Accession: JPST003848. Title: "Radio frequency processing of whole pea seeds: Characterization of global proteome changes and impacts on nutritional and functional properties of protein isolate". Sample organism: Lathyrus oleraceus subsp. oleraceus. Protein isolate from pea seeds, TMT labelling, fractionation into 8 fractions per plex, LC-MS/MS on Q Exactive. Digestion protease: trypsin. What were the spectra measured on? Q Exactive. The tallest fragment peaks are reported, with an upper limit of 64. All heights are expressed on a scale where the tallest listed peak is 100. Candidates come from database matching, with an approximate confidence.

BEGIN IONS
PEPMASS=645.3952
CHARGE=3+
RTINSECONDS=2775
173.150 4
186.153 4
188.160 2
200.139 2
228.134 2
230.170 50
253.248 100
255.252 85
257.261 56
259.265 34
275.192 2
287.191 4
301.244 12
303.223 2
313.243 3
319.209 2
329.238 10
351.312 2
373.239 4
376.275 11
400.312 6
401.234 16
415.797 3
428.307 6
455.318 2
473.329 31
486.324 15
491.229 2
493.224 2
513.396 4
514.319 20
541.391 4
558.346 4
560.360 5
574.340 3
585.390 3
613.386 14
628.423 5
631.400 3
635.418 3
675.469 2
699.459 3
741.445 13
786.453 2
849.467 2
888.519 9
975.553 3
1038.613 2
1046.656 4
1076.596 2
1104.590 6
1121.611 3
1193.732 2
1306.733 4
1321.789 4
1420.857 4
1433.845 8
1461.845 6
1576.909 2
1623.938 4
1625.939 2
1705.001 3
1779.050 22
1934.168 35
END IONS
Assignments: y1 (376.28), y2 (473.33), y3++ (415.80), y5 (1046.66), y6 (1193.73), y7 (1321.79), y8 (1420.86), b1 (287.19), b2 (401.23), b3 (514.32), b4 (613.39), b5 (741.45), b6 (888.52), b7 (975.55), b8 (1104.59), b9 (1461.85), y2-H2O (455.32), a2 (373.24), a3 (486.32), a4 (585.39), a8 (1076.60), a9 (1433.85), precursor (1934.17), internal-SEK[TMT6plex] (574.34), whole tag (230.17)
Candidate: [TMT6plex]-GNIVQFSEK[TMT6plex]PK[TMT6plex] [99%]
PTMs: a TMT 6/10/11-plex tag on the N-terminus, a TMT 6/10/11-plex tag on K9 and a TMT 6/10/11-plex tag on K11; Molecular formula: C80[13C]12H151N18[15N]3O23; Theoretical neutral mass: 1933.1605 Da; Precursor error: +1.7 ppm; Bond coverage: 10 of 10; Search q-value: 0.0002; Protein: Glucose-1-phosphate adenylyltransferase (agpl, A0A1Z2TIV8); Neutral mass: 1933.164 Da; Order not shown by the fragments: none